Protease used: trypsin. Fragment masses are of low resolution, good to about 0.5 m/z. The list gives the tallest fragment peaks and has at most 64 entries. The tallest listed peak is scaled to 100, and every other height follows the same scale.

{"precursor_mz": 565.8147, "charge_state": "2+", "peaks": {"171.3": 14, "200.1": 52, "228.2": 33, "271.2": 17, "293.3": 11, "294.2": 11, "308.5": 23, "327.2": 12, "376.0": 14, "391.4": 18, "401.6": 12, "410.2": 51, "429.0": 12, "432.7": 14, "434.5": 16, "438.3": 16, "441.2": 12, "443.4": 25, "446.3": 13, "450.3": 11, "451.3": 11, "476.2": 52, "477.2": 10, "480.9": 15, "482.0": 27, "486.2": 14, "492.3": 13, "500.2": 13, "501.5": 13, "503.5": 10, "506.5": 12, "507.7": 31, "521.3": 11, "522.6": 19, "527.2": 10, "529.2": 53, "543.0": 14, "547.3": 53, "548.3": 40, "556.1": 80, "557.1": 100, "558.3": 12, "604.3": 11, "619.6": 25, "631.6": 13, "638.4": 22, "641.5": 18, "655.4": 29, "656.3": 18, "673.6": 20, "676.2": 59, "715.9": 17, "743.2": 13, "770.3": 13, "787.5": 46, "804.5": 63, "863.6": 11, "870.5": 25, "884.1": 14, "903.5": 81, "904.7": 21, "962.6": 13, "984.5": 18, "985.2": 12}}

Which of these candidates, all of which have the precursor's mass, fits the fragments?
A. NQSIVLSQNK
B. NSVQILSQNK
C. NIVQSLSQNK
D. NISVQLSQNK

C

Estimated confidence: 99%
Assigned peaks: 200.1 = a_2, 228.2 = b_2, 327.2 = b_3, 438.3 = b_4-NH3, 476.2 = y_4, 477.2 = y_4 isotope, 557.1 = precursor-H2O 2+, 638.4 = b_6-NH3, 655.4 = b_6, 676.2 = y_6, 804.5 = y_7, 870.5 = b_8, 903.5 = y_8, 984.5 = b_9